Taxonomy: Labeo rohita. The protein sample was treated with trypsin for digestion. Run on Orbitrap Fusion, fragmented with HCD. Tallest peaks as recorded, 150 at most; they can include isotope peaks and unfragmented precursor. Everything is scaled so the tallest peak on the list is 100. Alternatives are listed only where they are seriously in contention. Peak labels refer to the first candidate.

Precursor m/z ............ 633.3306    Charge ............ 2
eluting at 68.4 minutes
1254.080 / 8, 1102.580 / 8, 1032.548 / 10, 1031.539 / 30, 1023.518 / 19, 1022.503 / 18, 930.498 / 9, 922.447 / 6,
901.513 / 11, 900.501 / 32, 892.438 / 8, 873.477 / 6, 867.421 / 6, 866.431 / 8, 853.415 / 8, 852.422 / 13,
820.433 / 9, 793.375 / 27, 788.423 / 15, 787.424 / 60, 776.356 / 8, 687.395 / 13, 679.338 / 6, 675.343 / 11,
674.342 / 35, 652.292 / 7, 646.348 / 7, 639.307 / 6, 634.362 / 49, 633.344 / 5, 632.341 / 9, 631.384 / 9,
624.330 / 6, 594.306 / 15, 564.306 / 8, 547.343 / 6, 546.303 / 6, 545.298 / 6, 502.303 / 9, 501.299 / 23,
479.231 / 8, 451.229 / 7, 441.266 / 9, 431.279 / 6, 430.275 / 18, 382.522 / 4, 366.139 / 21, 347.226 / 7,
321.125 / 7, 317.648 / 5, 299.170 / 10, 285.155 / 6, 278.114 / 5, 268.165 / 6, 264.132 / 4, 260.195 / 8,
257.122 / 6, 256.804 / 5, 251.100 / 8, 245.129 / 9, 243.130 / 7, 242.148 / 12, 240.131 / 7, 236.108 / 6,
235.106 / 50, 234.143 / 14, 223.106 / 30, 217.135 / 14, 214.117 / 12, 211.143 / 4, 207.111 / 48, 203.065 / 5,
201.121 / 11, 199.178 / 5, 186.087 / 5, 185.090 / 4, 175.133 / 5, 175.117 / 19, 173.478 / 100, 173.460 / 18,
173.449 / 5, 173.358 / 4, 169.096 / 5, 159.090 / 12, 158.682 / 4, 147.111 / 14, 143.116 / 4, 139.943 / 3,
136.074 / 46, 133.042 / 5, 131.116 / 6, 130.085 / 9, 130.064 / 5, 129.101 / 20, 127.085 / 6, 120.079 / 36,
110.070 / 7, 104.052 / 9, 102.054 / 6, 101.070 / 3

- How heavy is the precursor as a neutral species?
  Using (m/z − 1.00728) × 2, the mass is 1264.647 Da.

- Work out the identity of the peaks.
  y(1): 175.12
y(4): 430.28
y(5): 545.30
y(6): 674.34
y(7): 787.42
y(8): 900.50
y(9): 1031.54
y(10): 1102.58
b(2): 235.11
b(4): 479.23
a(2): 207.11
imm E: 102.05
imm M: 104.05
imm Y: 136.07
b(2) iso1: 236.11
y(4) iso1: 431.28
y(6) iso1: 675.34
y(7) iso1: 788.42
y(9) iso1: 1032.55

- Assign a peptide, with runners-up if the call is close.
  YAMLIEDGVVR
Match confidence: 99%

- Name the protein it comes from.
  Peroxiredoxin-5 (H4Q32_019349, A0ABQ8LMX6), residues 156 to 166; it is shared, with other genes numbering 1.

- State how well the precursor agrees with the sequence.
  The calculated value is m/z 633.3316, and the resulting error is -1.5 ppm.

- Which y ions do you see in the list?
  y1, y4, y5, y6, y7, y8, y9 and y10.